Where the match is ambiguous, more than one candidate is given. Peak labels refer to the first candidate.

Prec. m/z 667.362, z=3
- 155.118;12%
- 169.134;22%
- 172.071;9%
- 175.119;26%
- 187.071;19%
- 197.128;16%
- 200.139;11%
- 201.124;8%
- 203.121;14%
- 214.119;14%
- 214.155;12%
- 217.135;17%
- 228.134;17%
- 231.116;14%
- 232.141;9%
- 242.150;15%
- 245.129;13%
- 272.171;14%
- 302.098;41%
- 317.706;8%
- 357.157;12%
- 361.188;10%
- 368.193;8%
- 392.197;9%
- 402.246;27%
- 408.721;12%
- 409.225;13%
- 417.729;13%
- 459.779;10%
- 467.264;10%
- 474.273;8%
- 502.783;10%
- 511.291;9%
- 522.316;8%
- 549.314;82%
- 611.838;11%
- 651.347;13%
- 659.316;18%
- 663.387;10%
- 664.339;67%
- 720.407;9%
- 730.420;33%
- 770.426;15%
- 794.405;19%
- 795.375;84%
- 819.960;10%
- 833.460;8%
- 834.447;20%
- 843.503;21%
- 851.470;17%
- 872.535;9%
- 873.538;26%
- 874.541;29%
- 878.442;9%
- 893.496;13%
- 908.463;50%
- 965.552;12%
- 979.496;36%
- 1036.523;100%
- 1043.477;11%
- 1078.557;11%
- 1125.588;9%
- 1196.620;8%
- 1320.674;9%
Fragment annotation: 175.119 = y1 | 232.141 = y2 | 402.246 = y4 | 549.314 = y5 | 664.339 = y6 | 795.375 = y7 | 908.463 = y8 | 979.496 = y9 | 1036.523 = y10 | 1320.674 = y13 | 242.150 = b2 | 851.470 = b8 | 511.291 = b10^2 | 467.264 = b4-NH3 | 663.387 = b6-NH3 | 720.407 = b7-NH3 | 833.460 = b8-H2O | 834.447 = b8-NH3 | 417.729 = b8-NH3^2 | 474.273 = b9-NH3^2 | 502.783 = b10-NH3^2 | 214.155 = a2 | 169.134 = int. PV-CO | 172.071 = int. GN | 197.128 = int. PV | 200.139 = int. NI-CO | 228.134 = int. NI | 368.193 = int. NPVG
Peptide: QLKNPVGNIGALMDFGLGR
Probability correct: 99%
Other possibilities: none close
Modifications: none
Molecular formula: C88H146N26O25S
Calculated mass: 1999.0673 Da
Explained intensity: 58%
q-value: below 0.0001
Species: Nematostella vectensis
Precursor neutral mass: 1999.064 Da
Stretches of unproven order: Q1-L2, K3-V6, G7-N8, G16-L17
Probably mixed in: THLDALYDNLLSQNLLR (3+, m/z 667.02): 651.347 = b6 | 730.420 = y6 | 843.503 = y7 | 1043.477 = b9

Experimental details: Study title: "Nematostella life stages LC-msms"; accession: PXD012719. The sample is from Nematostella vectensis. Cleaved with trypsin. MS2 spectra: HCD, acquired on Q Exactive.